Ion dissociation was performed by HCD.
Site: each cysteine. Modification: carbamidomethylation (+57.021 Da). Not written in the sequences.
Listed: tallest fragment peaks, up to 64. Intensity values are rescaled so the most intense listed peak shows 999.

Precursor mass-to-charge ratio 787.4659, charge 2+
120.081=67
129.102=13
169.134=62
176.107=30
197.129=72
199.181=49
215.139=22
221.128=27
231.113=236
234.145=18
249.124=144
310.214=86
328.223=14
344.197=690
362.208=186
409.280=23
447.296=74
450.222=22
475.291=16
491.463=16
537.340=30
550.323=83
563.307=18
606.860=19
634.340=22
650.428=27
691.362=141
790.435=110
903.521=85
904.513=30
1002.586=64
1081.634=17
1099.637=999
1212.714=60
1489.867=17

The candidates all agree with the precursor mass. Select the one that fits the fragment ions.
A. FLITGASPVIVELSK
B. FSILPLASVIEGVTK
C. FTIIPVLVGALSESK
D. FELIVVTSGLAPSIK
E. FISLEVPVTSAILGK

C
Per candidate, the matched b and y ions number 4 for A, 1 for B, 15 for C, 0 for D and 0 for E.

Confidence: 0.99
Annotation: 1099.637 is y11, 344.197 is b3-H2O, 231.113 is b2-H2O, 362.208 is b3, 249.124 is b2, 691.362 is y7, 790.435 is y8, 310.214 is int IPV, 903.521 is y9, 550.323 is y11(2+), 447.296 is a4, 197.129 is int PV, 120.081 is Imm-F, 1002.586 is y10, 169.134 is int PV-CO, 1212.714 is y12, 537.340 is int PVLVGA, 221.128 is a2, 409.280 is int PVLV, 634.340 is y6, 450.222 is y4, 215.139 is int TI, 606.860 is y12(2+), 563.307 is y5, 234.145 is y2, 1081.634 is y11-H2O, 475.291 is b4, 328.223 is int TII, 129.102 is y1-H2O